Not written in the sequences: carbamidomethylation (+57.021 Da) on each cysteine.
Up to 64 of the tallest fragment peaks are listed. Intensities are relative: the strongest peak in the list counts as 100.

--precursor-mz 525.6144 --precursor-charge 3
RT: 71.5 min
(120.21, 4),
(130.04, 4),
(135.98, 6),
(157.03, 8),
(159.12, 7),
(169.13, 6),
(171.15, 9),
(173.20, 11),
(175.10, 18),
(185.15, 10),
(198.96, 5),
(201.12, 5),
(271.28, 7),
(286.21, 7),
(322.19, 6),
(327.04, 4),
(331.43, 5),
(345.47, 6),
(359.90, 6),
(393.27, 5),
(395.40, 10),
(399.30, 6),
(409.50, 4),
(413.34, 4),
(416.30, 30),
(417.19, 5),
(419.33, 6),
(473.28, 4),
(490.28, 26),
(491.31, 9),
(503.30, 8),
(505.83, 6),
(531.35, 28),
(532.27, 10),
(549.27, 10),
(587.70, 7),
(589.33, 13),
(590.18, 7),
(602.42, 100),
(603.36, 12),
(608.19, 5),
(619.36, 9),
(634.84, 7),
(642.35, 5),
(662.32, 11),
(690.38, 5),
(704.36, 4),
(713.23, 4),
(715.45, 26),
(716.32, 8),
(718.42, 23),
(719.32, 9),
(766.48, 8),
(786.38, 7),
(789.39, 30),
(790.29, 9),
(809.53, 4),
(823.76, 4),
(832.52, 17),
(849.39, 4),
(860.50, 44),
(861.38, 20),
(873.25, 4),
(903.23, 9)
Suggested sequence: FRADVEAAIADLQR, probability 99%
Share of listed intensity explained: 62%
Cleavages seen: 9 of 13
Species: Mycolicibacterium smegmatis
Order not shown by the fragments: F1-D4, L12-Q13
Ion assignments:
175.10 y1
395.40 b7^2+
399.30 y3-NH3
416.30 y3
417.19 y3 isotope
473.28 b4-NH3
490.28 b4
491.31 b4 isotope
531.35 y4
532.27 y4 isotope
589.33 b5
602.42 y5
603.36 y5 isotope
690.38 a6
715.45 y6
716.32 y6 isotope
718.42 b6
719.32 b6 isotope
789.39 b7
790.29 b7 isotope
860.50 b8
861.38 b8 isotope

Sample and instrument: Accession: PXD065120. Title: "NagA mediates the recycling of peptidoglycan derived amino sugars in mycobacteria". Sample: Mycolicibacterium smegmatis. Sample conditions: material: whole cells; medium: Middlebrook 7H9; time: mid-exponential phase (OD600 0.8); genotype: nagA deletion mutant. The proteins were cleaved with trypsin. Data acquired on Orbitrap Fusion. Fragment masses are of low resolution, good to about 0.5 m/z.